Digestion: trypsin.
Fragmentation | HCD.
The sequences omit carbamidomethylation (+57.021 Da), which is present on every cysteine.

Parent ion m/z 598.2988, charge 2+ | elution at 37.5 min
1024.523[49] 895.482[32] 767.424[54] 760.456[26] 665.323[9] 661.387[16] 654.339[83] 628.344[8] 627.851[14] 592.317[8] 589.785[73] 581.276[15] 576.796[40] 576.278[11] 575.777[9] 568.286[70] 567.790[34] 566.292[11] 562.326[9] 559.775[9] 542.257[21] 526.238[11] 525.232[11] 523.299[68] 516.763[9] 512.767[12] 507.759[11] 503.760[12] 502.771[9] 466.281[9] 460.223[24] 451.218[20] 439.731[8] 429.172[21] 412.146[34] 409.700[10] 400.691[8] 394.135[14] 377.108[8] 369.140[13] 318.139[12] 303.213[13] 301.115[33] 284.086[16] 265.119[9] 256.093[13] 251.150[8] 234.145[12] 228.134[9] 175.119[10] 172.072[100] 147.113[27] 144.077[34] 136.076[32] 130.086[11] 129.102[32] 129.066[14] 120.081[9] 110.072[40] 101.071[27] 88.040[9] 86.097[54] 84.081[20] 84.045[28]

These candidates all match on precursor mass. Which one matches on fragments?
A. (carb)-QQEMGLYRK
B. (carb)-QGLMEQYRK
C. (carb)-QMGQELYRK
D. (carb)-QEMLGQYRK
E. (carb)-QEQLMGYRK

(carb)-QEQLMGYRK, candidate E. Per candidate, the matched b and y ions number 8 for A, 6 for B, 6 for C, 8 for D and 13 for E.

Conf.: 99%
Fragment ions: 172.07 b1; 654.34 y5; 589.79 precursor-NH3²⁺; 523.30 y4; 767.42 y6; 86.10 imm L/I; 1024.52 y8; 412.15 b3-NH3; 144.08 a1; 301.12 b2; 129.10 y1-H2O; 136.08 imm Y; 895.48 y7; 84.05 imm E-H2O; 101.07 imm Q; 147.11 y1; 542.26 b4; 429.17 b3; 84.08 imm K-NH3; 284.09 b2-NH3; 303.21 y2; 512.77 y8²⁺; 503.76 y8-H2O²⁺; 525.23 b4-NH3; 130.09 y1-NH3; 466.28 y3; 439.73 y7-NH3²⁺